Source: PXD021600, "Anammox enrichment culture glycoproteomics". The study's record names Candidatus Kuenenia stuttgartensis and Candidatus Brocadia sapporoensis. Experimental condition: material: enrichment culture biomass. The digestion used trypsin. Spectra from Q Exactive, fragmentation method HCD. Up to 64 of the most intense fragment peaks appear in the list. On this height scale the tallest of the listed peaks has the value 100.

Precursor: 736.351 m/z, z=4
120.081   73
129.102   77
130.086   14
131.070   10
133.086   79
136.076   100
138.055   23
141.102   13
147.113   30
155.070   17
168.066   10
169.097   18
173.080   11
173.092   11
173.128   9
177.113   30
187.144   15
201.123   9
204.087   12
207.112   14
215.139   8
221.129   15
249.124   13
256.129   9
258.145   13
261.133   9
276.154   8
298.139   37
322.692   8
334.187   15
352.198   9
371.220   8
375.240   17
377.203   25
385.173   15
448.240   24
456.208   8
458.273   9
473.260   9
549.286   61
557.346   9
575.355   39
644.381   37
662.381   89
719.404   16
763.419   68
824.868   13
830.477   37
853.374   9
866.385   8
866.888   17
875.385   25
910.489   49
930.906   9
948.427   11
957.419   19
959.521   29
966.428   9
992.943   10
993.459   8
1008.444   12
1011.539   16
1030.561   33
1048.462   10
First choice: KFVTVSPAEAYTDEDGQATFTITATEK, carrying a sodium ion in place of a proton (+21.982 Da) at an undetermined site - probable, 90%
Protein's organism: Candidatus Brocadia
Precursor neutral mass: 2941.375 Da
Fragment annotation: 147.113 y1 | 276.154 y2 | 377.203 y3 | 448.240 y4 | 549.286 y5 | 763.419 y7 | 910.489 y8 | 1011.539 y9 | 824.868 y15²⁺ | 875.385 y16²⁺ | 375.240 b3 | 575.355 b5 | 662.381 b6 | 830.477 b8 | 959.521 b9 | 1030.561 b10 | 866.888 b16²⁺ | 930.906 b17²⁺ | 966.428 b18²⁺ | 129.102 y1-H2O | 130.086 y1-NH3 | 258.145 y2-H2O | 866.385 y16-H2O²⁺ | 1048.462 y19-NH3²⁺ | 458.273 b4-H2O | 557.346 b5-H2O | 644.381 b6-H2O | 322.692 b6-H2O²⁺ | 371.220 b7-H2O²⁺ | 957.419 b18-H2O²⁺ | 1008.444 b19-NH3²⁺ | 141.102 internal PA-CO | 169.097 internal PA | 173.092 internal AT | 173.128 internal VT-CO | 187.144 internal TI-CO | 201.123 internal VT | 215.139 internal TI | 221.129 internal TF-CO | 249.124 internal TF | 256.129 internal SPA | 298.139 internal PAE | 385.173 internal SPAE | 120.081 immonium F | 136.076 immonium Y